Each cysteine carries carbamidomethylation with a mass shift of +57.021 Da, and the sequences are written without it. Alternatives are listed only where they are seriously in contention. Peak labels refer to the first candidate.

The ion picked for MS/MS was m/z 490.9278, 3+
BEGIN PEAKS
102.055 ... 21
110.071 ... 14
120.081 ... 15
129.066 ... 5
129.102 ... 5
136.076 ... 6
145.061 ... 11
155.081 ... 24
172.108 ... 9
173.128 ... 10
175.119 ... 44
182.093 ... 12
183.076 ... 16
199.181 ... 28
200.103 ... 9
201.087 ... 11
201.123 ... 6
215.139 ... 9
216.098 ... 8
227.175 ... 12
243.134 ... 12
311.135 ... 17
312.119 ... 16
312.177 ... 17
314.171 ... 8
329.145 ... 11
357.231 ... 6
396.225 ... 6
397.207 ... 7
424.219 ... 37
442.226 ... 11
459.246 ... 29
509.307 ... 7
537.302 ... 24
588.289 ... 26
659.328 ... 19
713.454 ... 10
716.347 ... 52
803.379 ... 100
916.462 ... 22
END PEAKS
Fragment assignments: 175.119 [y1+], 312.177 [y2+], 459.246 [y3+], 588.289 [y4+], 659.328 [y5+], 716.347 [y6+], 803.379 [y7+], 916.462 [y8+], 200.103 [b2+], 329.145 [b3+], 442.226 [b4+], 182.093 [b2-H2O+], 183.076 [b2-NH3+], 311.135 [b3-H2O+], 312.119 [b3-NH3+], 424.219 [b4-H2O+], 537.302 [b5-H2O+], 172.108 [a2+], 129.066 [internal GA], 145.061 [internal SG], 173.128 [internal LS-CO], 199.181 [internal LL-CO], 201.087 [internal AE], 201.123 [internal LS], 215.139 [internal EL-CO], 216.098 [internal SGA], 227.175 [internal LL], 243.134 [internal EL], 314.171 [internal AEL], 102.055 [Imm-E], 110.071 [Imm-H], 120.081 [Imm-F]
Plausible peptides:
1. QAELLLSGAEFHR (secure)
PTMs: none
Molecular formula: C65H103N19O20
Monoisotopic mass: 1469.7627 Da
Share of listed intensity explained: 90%
Bonds covered: 11 of 12
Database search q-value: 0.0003
From protein: Tripeptidyl-peptidase 1 (TPP1, Q9XSB8)
Protein positions: 128-140
Taxon: Canis lupus
Measured neutral mass: 1469.762 Da

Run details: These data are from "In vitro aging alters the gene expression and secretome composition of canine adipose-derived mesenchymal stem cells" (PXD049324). Organism of origin: Canis lupus familiaris. The sample: strain: adipose-derived mesenchymal stem cells; material: secretome (conditioned culture medium); health: healthy donor; medium: serum-free DMEM low glucose, 48 h; extract: TCA/deoxycholate protein precipitation, trypsin digest. Protease used: trypsin. The instrument used was Q Exactive Plus.